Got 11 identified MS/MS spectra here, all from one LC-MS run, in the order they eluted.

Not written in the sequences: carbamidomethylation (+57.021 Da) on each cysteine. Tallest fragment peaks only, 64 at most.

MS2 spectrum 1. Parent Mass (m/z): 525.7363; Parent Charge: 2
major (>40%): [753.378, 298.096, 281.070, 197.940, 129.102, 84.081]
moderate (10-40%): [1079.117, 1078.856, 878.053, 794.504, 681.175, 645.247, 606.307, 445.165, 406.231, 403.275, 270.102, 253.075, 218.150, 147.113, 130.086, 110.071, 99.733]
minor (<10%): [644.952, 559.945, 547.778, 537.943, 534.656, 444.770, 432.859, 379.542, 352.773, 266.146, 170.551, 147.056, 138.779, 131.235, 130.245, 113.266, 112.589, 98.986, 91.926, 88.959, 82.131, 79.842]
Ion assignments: y1 147.11; y2 218.15; y4 406.23; y6 606.31; y7 753.38; b2 298.10; b3 445.17; b5 645.25; y1-H2O 129.10; y1-NH3 130.09; a2 270.10; K-NH3 immonium 84.08; H immonium 110.07
Rank 1: CHFAETSAK (0.99)
Cleavages seen: 5 of 8 | Protein's organism: Schistosoma mansoni

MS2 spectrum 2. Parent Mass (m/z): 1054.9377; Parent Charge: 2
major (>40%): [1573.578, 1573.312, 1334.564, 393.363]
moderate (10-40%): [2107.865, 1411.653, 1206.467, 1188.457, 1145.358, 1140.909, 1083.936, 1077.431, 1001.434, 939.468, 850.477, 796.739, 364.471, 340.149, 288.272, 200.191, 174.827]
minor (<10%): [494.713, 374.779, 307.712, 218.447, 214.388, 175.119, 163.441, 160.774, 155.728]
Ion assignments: y1 175.12; y8 1077.43; y9 1206.47; y10 1334.56; y9-H2O 1188.46; b3-H2O 340.15
Rank 1: EIDESSNKEEEEEEQER (0.90)
Cleavages seen: 4 of 16

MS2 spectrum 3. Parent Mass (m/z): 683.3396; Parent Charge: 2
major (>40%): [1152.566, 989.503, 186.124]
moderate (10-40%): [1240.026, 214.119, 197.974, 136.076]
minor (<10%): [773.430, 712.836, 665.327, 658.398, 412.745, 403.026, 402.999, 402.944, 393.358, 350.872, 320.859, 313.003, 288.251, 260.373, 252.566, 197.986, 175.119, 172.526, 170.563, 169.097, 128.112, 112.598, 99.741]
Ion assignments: y1 175.12; y5 658.40; y6 773.43; y8 989.50; y9 1152.57; b2 214.12; a2 186.12; Y immonium 136.08
Rank 1: NVYSEDQLNKR (0.99)
Cleavages seen: 5 of 10 | Protein's organism: Schistosoma mansoni

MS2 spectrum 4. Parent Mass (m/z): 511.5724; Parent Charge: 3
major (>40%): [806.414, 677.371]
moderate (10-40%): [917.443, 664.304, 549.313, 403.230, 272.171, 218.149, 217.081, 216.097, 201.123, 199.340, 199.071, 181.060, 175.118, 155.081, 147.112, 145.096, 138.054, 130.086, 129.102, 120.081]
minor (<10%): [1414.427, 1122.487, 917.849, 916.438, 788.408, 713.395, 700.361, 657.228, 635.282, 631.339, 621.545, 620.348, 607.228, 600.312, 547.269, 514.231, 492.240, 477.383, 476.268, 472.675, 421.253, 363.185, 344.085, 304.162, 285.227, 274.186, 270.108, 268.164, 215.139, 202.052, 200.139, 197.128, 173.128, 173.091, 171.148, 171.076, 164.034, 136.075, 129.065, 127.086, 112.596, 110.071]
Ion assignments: y1 147.11; y3 363.19; y4 476.27; y6 700.36; y8 916.44; b2 173.09; y1-H2O 129.10; y1-NH3 130.09; b2-H2O 155.08; b3-H2O 270.11; a2 145.10; H immonium 110.07
Rank 1: ATDLTDTDSHISEK (0.90)
Cleavages seen: 6 of 13
Probably mixed in: SQEGAQFVR (2+), giving y1 175.12; b2 216.10; y2 274.19; y3 421.25; y4 549.31; y5 620.35; y6 677.37; y7 806.41

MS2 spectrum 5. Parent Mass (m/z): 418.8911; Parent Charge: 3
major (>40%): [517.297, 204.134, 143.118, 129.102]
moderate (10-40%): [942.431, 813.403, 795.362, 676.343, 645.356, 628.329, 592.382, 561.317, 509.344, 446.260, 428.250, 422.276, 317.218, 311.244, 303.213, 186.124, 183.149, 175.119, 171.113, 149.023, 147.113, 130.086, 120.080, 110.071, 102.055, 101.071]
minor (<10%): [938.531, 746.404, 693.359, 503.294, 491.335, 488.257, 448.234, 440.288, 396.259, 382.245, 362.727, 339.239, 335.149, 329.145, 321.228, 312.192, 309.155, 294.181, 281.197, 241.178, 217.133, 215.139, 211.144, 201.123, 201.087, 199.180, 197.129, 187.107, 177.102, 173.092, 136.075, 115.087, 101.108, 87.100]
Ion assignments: y1 175.12; y2 335.15; y3 448.23; y4 561.32; y5 676.34; y6 813.40; K immonium 101.11; E immonium 102.06; H immonium 110.07
Rank 1: AKELHDLICR (0.90)
Cleavages seen: 6 of 9
Probably mixed in: GLKPITQAELGK (3+), giving y1 147.11; b2 171.11; y2 204.13; y3 317.22; b4 396.26; y4 446.26; b5 509.34; y5 517.30; y6 645.36; y7 746.40; b9 938.53

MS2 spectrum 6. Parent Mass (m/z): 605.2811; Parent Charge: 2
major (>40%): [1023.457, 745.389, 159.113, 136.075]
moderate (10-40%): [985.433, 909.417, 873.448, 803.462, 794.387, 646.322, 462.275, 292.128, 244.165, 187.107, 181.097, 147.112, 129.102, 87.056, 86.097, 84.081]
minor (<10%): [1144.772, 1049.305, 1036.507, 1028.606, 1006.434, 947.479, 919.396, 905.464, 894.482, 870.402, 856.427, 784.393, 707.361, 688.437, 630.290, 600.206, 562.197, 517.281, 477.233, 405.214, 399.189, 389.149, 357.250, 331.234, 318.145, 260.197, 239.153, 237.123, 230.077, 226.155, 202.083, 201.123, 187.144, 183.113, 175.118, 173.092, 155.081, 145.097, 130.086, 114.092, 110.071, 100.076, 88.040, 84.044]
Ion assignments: y1 147.11; y2 260.20; y3 331.23; y4 462.28; y6 707.36; y7 794.39; y8 909.42; y9 1023.46; b2 187.11; y1-H2O 129.10; y1-NH3 130.09; y9-NH3 1006.43; a2 159.11; int(SN) 202.08; int(ND) 230.08; K-NH3 immonium 84.08; L/I immonium 86.10; N immonium 87.06; D immonium 88.04
Rank 1: SVNDSNMMALK (0.99)
Cleavages seen: 8 of 10 | Protein's organism: Schistosoma mansoni
Probably mixed in: ATYQVECLPK (2+), giving b2 173.09; y2 244.17; y3 357.25; y4 517.28; y5 646.32; y6 745.39; y7 873.45; y8 1036.51

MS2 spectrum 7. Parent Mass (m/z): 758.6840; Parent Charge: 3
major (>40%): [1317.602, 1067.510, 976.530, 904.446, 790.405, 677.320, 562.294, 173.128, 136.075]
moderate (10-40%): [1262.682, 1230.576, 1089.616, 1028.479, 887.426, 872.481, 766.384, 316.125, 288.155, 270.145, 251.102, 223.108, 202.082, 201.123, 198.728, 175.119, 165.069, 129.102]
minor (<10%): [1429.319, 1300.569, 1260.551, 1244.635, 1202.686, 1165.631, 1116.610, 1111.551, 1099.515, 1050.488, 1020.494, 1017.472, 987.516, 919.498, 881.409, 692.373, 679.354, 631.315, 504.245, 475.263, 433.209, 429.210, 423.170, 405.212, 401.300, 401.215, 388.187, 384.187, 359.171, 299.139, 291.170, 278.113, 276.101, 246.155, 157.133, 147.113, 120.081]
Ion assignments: y1 147.11; y8 872.48; y9 987.52; b2 276.10; b3 423.17; y1-H2O 129.10; y2-NH3 201.12; y12-H2O++ 679.35; b3-CH4SO 359.17; F immonium 120.08; Y immonium 136.08
Rank 1: M(ox)QFTMDEPYKDPTTNIQAK (0.90)
Cleavages seen: 5 of 18 | Protein's organism: Schistosoma mansoni
Probably mixed in: SNNILPSSTTLTAAK (2+), giving b2 202.08; b3 316.13; b4 429.21; y10 976.53; y11 1089.62

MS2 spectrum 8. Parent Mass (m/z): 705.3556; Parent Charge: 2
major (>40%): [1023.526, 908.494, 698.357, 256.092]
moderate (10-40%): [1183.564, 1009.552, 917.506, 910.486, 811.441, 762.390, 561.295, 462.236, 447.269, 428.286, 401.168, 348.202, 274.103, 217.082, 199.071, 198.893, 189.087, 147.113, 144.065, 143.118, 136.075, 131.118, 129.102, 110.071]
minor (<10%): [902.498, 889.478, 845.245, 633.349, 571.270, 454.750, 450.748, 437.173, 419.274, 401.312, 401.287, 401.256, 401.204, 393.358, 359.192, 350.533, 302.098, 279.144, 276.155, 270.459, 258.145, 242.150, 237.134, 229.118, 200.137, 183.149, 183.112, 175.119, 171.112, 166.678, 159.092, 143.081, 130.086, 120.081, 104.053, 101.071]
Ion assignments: y1 147.11; y2 276.16; y3 462.24; y4 561.30; y5 698.36; y6 811.44; y7 908.49; y7++ 454.75; y8 1023.53; b2 217.08; b3 274.10; y1-H2O 129.10; y1-NH3 130.09; y2-H2O 258.15; b2-H2O 199.07; b3-H2O 256.09; a2 189.09; int(GI-CO) 143.12; int(GI) 171.11; int(ID) 229.12; int(HV) 237.13; int(PIH) 348.20; int(PIHV) 447.27; int(PIHVW) 633.35; int(PIHVWE) 762.39; H immonium 110.07; W immonium 159.09
Rank 1: DTGIDPIHVWEK (0.99)
Cleavages seen: 10 of 11 | Protein's organism: Schistosoma mansoni

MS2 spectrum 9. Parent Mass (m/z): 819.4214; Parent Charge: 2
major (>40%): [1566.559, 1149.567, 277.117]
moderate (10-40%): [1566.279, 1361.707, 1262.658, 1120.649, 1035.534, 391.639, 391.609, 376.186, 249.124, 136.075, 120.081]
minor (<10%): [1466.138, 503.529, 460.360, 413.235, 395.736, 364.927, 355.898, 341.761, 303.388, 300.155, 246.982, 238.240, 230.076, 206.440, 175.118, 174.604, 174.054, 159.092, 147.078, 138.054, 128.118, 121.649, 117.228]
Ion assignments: y1 175.12; y8 1035.53; y10 1149.57; y11 1262.66; y12 1361.71; b2 277.12; b3 376.19; a2 249.12; F immonium 120.08
Rank 1: FEVLGGPICLETFR (0.90)
Cleavages seen: 5 of 13 | Protein's organism: Schistosoma mansoni

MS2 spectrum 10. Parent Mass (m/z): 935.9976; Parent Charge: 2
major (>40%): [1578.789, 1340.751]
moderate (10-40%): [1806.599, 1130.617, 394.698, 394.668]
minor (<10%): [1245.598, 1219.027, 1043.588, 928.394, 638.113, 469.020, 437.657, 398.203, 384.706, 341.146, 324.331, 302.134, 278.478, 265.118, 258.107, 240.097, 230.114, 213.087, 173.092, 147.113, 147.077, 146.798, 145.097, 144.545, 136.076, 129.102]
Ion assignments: y1 147.11; y9 1043.59; y10 1130.62; y12 1340.75; b2 173.09; b3 302.13; y1-H2O 129.10; a2 145.10
Rank 1: TAEQTPLSANWVAELIK (0.90)
Cleavages seen: 6 of 16 | Protein's organism: Schistosoma mansoni

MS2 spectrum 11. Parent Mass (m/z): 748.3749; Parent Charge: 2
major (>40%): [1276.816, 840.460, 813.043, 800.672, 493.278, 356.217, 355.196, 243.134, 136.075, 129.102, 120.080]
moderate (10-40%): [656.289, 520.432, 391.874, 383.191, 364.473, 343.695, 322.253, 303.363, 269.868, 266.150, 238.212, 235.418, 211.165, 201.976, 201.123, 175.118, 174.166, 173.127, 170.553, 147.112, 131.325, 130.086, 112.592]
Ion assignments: y1 147.11; y4 493.28; y7 840.46; b4 383.19; b7 656.29; y1-H2O 129.10; y1-NH3 130.09; a4 355.20; F immonium 120.08
Rank 1: (pyro)-QASLASDFSLAQFK (0.90)
Cleavages seen: 4 of 13 | Protein's organism: Schistosoma mansoni

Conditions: The sample material stems from Schistosoma mansoni. The sample: material: esophageal fragment of adult worm; time: adult, 45 days after mouse infection. Proteins were digested with trypsin. These spectra were measured on Q Exactive HF.